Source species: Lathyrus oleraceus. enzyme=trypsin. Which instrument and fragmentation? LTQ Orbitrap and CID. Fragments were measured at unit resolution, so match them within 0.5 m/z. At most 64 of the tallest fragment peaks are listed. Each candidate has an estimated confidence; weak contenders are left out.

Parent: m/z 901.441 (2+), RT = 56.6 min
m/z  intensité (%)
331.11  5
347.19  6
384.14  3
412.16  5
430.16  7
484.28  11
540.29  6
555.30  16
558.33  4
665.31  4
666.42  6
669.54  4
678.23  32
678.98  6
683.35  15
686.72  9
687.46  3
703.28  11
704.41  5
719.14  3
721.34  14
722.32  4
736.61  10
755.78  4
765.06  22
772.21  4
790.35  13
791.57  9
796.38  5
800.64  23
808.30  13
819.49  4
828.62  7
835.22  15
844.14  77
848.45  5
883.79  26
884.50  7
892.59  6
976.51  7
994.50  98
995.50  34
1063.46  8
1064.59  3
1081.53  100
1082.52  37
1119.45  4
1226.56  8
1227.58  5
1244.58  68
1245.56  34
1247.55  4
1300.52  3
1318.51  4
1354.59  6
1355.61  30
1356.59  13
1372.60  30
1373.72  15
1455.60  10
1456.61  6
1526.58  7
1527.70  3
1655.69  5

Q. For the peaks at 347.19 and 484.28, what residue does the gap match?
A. A residue mass of 137.06, that of histidine (H), matches the observed gap of 137.09.

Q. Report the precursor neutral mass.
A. (m/z − 1.00728) × 2 = 1800.867 Da.

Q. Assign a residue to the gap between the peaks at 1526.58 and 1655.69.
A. A difference of 129.11 is observed; it matches glutamate (E), residue mass 129.04.

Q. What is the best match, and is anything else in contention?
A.
  DSAGVQYSPTLQAHAEK (99%)

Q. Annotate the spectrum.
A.
y10: 1081.53
y9: 994.50
y16^2+: 844.14
y11: 1244.58
y10 iso1: 1082.52
y9 iso1: 995.50
y11 iso1: 1245.56
y12-NH3: 1355.61
y12: 1372.60
y15^2+: 800.64
y14^2+: 765.06
y5: 555.30
y12 iso1: 1373.72
y6: 683.35
b7: 721.34
y12-NH3 iso1: 1356.59
b8-H2O: 790.35
b8: 808.30
b7-H2O: 703.28
y4: 484.28
y13^2+: 736.61
b14: 1455.60
y12^2+: 686.72
y10-H2O: 1063.46
y11-H2O: 1226.56
b5: 430.16
y9-H2O: 976.51
b15: 1526.58
y6-NH3: 666.42
y3: 347.19
b6-H2O: 540.29
b14 iso1: 1456.61
y12-H2O: 1354.59
precursor-H2O^2+: 892.59
b7-H2O iso1: 704.41
y7: 796.38
b5-H2O: 412.16
b4: 331.11
b16: 1655.69
b6: 558.33
y6-H2O: 665.31
b13: 1318.51
b11: 1119.45
b12: 1247.55
b7 iso1: 722.32
b15 iso1: 1527.70
b13-H2O: 1300.52

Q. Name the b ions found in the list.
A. b4, b5, b6, b7, b8, b11, b12, b13, b14, b15 and b16.

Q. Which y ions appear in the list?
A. y3, y4, y5, y6, y7, y9, y10, y11, y12, y13, y14, y15 and y16.

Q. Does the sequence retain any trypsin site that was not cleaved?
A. No site was missed.

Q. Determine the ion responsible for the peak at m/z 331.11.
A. Ion b4 is the peak at m/z 331.11: the first 4 residues (DSAG), charge 1+.